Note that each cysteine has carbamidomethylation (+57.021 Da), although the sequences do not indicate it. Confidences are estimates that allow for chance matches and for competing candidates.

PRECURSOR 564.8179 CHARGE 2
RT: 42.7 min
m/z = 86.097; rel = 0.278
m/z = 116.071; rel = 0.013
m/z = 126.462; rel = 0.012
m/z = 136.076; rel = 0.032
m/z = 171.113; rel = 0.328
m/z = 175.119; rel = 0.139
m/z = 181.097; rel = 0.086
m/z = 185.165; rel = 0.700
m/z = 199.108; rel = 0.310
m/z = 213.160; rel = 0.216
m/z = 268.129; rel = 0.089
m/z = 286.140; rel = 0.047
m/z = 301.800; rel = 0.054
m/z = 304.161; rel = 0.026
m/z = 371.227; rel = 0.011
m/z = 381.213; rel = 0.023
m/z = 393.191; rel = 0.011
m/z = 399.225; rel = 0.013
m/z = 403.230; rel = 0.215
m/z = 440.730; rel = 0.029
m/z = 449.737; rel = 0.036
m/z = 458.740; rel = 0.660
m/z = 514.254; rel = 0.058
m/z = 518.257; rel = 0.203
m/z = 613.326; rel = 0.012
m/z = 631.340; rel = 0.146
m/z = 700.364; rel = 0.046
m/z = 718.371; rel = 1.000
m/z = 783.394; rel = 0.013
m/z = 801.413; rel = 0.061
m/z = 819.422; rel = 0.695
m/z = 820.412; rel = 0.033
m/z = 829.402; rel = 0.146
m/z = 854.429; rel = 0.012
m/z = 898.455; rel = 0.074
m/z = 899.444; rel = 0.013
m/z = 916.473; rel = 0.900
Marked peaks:
175.119: y(1)
304.161: y(2)
403.230: y(3)
518.257: y(4)
631.340: y(5)
718.371: y(6)
819.422: y(7)
916.473: y(8)
458.740: y(8)^2+
213.160: b(2)
613.326: y(5)-H2O
700.364: y(6)-H2O
801.413: y(7)-H2O
898.455: y(8)-H2O
899.444: y(8)-NH3
449.737: y(8)-H2O^2+
185.165: a(2)
171.113: internal-PT-CO
181.097: internal-PT-H2O
199.108: internal-PT
268.129: internal-PTS-H2O
286.140: internal-PTS
399.225: internal-LPTS
514.254: internal-PTSLD
86.097: imm. L/I
Best match: VLPTSLDVER
Confidence: confident
Calculated monoisotopic mass: 1127.6186 Da; Precursor error: +2.3 ppm; Specificity: one end was not made by the enzyme

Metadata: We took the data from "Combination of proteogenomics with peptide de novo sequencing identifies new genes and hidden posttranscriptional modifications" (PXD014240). Species of origin: Sordaria macrospora. Proteins were subjected to digestion with trypsin.